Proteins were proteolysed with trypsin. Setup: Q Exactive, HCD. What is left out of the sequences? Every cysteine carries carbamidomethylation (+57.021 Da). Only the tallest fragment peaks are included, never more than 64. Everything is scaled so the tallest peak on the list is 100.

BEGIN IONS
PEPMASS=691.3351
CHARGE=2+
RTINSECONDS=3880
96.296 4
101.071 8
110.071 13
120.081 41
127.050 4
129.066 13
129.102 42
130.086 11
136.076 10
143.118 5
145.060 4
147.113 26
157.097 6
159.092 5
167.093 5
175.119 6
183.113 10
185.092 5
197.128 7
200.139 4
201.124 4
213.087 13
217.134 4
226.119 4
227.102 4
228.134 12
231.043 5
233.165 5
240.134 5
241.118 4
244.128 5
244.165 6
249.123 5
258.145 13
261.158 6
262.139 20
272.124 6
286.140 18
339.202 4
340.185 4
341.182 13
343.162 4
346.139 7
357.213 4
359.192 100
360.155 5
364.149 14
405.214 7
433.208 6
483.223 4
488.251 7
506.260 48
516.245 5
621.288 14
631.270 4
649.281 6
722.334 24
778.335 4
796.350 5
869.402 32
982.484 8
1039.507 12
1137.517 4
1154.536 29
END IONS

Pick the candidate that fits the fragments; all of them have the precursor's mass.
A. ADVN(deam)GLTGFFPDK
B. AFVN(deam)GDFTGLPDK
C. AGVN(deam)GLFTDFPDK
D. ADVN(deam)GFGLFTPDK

C
Tally of matched b and y ions: 5 for A, 4 for B, 13 for C and 4 for D.

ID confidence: high
Peak assignments: 359.192 y3 | 506.260 y4 | 129.102 y1-H2O | 120.081 immonium F | 869.402 y7 | 1154.536 y10 | 147.113 y1 | 722.334 y6 | 262.139 y2 | 286.140 N(deam)GL internal | 364.149 FTD internal | 621.288 y5 | 213.087 PD internal | 341.182 y3-H2O | 129.066 b2 | 1039.507 y9 | 228.134 b3 | 130.086 y1-NH3 | 101.071 a2 | 982.484 y8 | 488.251 y4-H2O | 346.139 FTD-H2O internal | 433.208 N(deam)GLF internal | 261.158 LF internal | 157.097 GV internal | 272.124 GVN(deam) internal | 249.123 FT internal | 360.155 DFP internal | 233.165 LF-CO internal | 244.128 y2-H2O | 185.092 PD-CO internal | 1137.517 y10-NH3 | 200.139 a3 | 343.162 b4